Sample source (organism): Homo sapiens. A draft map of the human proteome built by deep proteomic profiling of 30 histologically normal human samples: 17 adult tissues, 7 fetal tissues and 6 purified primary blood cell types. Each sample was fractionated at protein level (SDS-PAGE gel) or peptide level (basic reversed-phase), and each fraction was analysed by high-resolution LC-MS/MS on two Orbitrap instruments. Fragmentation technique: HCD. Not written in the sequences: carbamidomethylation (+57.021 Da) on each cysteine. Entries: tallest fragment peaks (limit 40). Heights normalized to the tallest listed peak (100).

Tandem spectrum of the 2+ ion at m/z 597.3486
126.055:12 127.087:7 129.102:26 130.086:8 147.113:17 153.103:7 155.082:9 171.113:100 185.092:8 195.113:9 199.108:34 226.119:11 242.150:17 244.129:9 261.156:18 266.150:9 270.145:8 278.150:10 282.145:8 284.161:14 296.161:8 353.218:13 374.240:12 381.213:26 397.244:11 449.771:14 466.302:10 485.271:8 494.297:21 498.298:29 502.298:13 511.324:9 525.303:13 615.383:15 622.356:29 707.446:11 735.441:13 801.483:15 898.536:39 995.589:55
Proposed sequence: TPPPSVLQLNK
Certainty: firm, 99%
Mods: none
Monoisotopic mass: 1192.6816 Da
Mass error: +0.9 ppm
Protein match: Tensin-3 (TNS3, Q68CZ2)
Fragment ions: y1-H2O = 129.102, y1-NH3 = 130.086, y1 = 147.113, a2 = 171.113, int PS = 185.092, int PP = 195.113, b2 = 199.108, int LQ = 242.150, y2-NH3 = 244.129, y2 = 261.156, int PSV-H2O = 266.150, b3-H2O = 278.150, int PPS = 282.145, int PSV = 284.161, b3 = 296.161, y3 = 374.240, int PPSV = 381.213, int PSVL = 397.244, y8^2+ = 449.771, y4-NH3 = 485.271, int PPSVL = 494.297, y9^2+ = 498.298, y4 = 502.298, int PSVLQ = 525.303, y5 = 615.383, int PPSVLQ = 622.356, y7 = 801.483, y8 = 898.536, y9 = 995.589